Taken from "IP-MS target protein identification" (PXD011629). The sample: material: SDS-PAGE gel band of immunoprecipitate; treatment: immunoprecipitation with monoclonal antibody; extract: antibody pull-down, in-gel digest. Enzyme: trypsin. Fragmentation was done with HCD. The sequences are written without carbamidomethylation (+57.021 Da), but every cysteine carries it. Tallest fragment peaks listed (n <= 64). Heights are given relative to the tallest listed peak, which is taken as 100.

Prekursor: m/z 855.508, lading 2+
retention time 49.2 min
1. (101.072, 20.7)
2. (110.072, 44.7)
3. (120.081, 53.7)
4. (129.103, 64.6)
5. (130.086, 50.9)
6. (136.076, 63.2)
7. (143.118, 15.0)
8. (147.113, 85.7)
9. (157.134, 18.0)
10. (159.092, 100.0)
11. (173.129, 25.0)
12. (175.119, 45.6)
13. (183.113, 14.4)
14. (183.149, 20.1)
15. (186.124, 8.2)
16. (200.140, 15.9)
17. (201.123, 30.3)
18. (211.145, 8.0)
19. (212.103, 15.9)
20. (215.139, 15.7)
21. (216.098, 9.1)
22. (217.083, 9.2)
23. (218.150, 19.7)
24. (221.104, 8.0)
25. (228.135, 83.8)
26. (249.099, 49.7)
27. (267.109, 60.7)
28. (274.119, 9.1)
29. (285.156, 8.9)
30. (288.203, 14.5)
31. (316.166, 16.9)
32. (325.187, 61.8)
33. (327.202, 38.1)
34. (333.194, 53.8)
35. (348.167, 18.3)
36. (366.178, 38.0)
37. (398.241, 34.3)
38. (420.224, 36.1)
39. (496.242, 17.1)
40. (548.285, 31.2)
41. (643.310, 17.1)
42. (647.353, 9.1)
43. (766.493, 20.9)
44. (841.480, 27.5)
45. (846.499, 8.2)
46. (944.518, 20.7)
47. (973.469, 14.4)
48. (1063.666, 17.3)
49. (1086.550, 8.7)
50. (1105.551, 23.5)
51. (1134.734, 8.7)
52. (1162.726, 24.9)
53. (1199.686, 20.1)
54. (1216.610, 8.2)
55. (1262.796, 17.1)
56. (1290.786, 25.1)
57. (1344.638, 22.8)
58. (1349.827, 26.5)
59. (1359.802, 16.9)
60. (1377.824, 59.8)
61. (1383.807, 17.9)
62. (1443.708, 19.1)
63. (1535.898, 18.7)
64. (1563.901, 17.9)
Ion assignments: 159.092 [imm W], 147.113 [y1], 228.135 [b2], 129.103 [y1-H2O], 1377.824 [b14], 333.194 [y2], 130.086 [y1-NH3], 327.202 [b3], 420.224 [y3], 398.241 [b4], 548.285 [y5], 201.123 [int(SI)], 1349.827 [a14], 1290.786 [b13], 173.129 [int(SI-CO)], 1162.726 [b11], 766.493 [b7], 944.518 [y9], 1199.686 [y11], 1535.898 [a15], 1383.807 [y13], 1563.901 [b15], 1063.666 [b10], 1262.796 [a13], 1359.802 [b14-H2O], 316.166 [y2-NH3], 200.140 [a2], 183.113 [int(SI-H2O)], 216.098 [int(GAS)], 647.353 [y6], 274.119 [int(SW)], 285.156 [int(NVA)], 1134.734 [a11], 846.499 [precursor-H2O++]
Likeliest peptide: LNVAIVRPSIVGASWK
Probability correct: 99%
Intensity explained: 58% | Backbone bonds with an ion: 10 of 15 | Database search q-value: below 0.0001 | Organism: Homo sapiens | Observed mass: 1709.001 Da | Residues the ladder does not order: L1-N2, V6-R7, P8-I10, G12-A13